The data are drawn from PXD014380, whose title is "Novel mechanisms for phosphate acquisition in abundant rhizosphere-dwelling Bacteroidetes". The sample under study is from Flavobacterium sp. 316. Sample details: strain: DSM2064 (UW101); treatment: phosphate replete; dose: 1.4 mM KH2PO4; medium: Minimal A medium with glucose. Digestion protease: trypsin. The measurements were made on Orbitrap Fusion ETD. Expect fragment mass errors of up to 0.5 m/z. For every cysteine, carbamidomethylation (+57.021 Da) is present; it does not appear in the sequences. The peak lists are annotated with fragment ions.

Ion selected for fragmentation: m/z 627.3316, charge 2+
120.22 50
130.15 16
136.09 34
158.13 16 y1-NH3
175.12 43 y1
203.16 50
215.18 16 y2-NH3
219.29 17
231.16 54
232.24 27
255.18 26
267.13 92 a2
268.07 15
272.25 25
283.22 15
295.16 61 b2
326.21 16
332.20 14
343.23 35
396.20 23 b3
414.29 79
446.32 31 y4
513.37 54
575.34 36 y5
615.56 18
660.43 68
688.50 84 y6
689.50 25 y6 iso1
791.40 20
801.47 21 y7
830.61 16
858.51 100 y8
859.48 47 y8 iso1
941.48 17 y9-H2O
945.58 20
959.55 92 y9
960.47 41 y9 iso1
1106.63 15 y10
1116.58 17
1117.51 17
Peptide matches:
  M(ox)FTGIIETLGR | secure
PTMs: oxidation on M1; Elemental formula: C55H92N14O17S; Monoisotopic mass: 1252.6486 Da; Error: +0.1 ppm; Bonds covered: 8 of 10; Protein match: Riboflavin synthase (NU08_1648, A0A444W0B8); Protein positions: 1-11; Neutral mass: 1252.649 Da; Order not shown by the fragments: T8-G10